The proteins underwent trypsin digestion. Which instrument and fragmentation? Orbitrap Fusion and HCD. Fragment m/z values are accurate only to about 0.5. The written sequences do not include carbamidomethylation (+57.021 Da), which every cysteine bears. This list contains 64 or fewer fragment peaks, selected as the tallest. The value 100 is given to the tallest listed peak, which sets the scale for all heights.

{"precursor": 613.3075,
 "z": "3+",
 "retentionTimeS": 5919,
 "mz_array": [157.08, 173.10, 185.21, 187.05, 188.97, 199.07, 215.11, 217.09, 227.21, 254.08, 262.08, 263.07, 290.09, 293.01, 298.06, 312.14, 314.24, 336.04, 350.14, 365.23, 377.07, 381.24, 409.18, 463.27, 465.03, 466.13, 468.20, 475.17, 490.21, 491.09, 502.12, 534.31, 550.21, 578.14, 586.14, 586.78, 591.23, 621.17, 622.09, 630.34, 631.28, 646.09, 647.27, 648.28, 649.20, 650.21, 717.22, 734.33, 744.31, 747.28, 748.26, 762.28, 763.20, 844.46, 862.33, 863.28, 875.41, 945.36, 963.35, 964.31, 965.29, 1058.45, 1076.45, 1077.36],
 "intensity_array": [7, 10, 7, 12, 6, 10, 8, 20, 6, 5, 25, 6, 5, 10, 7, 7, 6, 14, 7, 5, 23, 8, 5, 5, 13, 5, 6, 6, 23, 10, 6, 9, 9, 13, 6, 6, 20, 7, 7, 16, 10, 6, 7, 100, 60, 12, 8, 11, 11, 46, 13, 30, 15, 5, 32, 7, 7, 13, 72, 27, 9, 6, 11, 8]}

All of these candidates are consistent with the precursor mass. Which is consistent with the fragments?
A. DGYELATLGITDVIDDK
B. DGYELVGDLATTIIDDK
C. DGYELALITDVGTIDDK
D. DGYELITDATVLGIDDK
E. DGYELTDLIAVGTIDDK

Option C, DGYELALITDVGTIDDK. The b and y ion matches total 12 for A, 11 for B, 18 for C, 11 for D and 14 for E.

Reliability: firm
Labelled peaks: 173.10 is b2+, 188.97 is y3++, 262.08 is y2+, 336.04 is b3+, 377.07 is y3+, 465.03 is b4+, 466.13 is b4+ iso1, 490.21 is y4+, 550.21 is a5+, 578.14 is b5+, 591.23 is y5+, 621.17 is a6+, 648.28 is y6+, 734.33 is a7+, 744.31 is b7-H2O+, 747.28 is y7+, 748.26 is y7+ iso1, 762.28 is b7+, 763.20 is b7+ iso1, 862.33 is y8+, 863.28 is y8+ iso1, 875.41 is b8+, 945.36 is y9-H2O+, 963.35 is y9+, 964.31 is y9+ iso1, 1058.45 is y10-H2O+, 1076.45 is y10+, 1077.36 is y10+ iso1